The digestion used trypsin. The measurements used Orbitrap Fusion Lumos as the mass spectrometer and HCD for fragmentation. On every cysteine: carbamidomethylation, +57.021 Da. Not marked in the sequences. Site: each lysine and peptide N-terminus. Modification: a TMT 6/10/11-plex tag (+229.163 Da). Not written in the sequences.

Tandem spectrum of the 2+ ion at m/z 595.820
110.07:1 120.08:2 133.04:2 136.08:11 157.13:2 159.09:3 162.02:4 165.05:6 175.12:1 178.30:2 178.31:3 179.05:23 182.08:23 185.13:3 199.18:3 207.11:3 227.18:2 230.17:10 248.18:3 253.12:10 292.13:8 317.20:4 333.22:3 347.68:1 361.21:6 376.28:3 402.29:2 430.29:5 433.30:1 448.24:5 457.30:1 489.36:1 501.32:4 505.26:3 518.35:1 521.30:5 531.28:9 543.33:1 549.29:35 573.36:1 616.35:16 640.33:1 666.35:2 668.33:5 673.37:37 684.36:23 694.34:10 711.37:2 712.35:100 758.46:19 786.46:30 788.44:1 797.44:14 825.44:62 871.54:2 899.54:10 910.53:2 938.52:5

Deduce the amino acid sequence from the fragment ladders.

From precursor m/z 595.820 and charge 2+, the neutral mass comes to 1189.625 Da.

b series, read from the N-terminus, beginning at a proton (1.007):
b1 361.21: +360.20 = M with the terminal +229.16
b2 448.24: +87.03 = S
b3 549.29: +101.05 = T
b4 712.35: +163.06 = Y
b5 825.44: +113.09 = L/I
b6 938.52: +113.08 = L/I
From: last b ion; to: whole peptide (MH+ - H2O); difference: 234.10 = a gap that could be A + Y, or F + S, or H + P

These singly charged ions give only part of the sequence: MSTYLL{234.10}. L stands for leucine or isoleucine, which have the same mass.

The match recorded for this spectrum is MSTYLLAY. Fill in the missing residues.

234.10: AY, 234.100 by calculation
Calculated mass 1189.626 Da; observed 1189.625 Da.

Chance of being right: 0.99
Peaks accounted for: 136.08 Imm-Y, 157.13 int. LA-28, 182.08 y1, 185.13 int. LA, 199.18 int. LL-28, 227.18 int. LL, 230.17 cleaved tag, 253.12 y2, 333.22 a1, 361.21 b1, 448.24 b2, 521.30 a3, 531.28 b3-18, 549.29 b3, 684.36 a4, 694.34 b4-18, 712.35 b4, 797.44 a5, 825.44 b5, 910.53 a6, 938.52 b6